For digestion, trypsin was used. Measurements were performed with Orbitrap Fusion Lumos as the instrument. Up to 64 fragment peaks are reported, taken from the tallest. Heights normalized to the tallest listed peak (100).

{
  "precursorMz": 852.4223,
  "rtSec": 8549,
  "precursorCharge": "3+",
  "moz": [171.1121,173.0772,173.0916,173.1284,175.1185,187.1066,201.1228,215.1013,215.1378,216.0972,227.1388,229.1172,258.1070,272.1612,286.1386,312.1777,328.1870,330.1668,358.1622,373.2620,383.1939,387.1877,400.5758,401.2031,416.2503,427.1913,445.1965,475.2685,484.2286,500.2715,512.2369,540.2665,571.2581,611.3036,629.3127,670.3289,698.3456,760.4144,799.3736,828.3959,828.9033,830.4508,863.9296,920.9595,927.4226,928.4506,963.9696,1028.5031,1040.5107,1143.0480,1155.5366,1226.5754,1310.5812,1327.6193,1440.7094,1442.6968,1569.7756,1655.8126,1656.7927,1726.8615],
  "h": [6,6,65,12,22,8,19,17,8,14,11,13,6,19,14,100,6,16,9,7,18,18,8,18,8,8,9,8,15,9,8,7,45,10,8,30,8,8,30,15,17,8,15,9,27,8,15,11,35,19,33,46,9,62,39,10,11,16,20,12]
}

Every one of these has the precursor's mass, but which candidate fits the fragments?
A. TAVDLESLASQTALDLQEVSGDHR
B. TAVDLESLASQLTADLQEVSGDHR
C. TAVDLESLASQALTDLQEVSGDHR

(B)
Matched ions (b and y): 21 for A, 23 for B and 21 for C.

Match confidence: high
Peak assignments:
y2+	312.18
b2+	173.09
y12+	1327.62
y11+	1226.58
y5+	571.26
y13+	1440.71
y9+	1040.51
y10+	1155.54
y7+	799.37
y6+	670.33
y8+	927.42
y1+	175.12
SL internal	201.12
b3+	272.16
b4+	387.19
ESLA internal	401.20
VD internal	215.10
y15++ isotope	828.90
LES internal	330.17
y15+	1655.81
y16++	863.93
y4+	484.23
y18++	963.97
y15++	828.40
AVD internal	286.14
SQ internal	216.10
DL internal	229.12
y16+	1726.86
SL-CO internal	173.13
y19++	1028.50
b6-H2O+	611.30
y12-NH3+	1310.58
b5+	500.27
DLE internal	358.16
LT internal	215.14
b7-H2O+	698.35
b6+	629.31
VS internal	187.11
y9-NH3++	512.24
VDL internal	328.19
QE internal	258.11
AV internal	171.11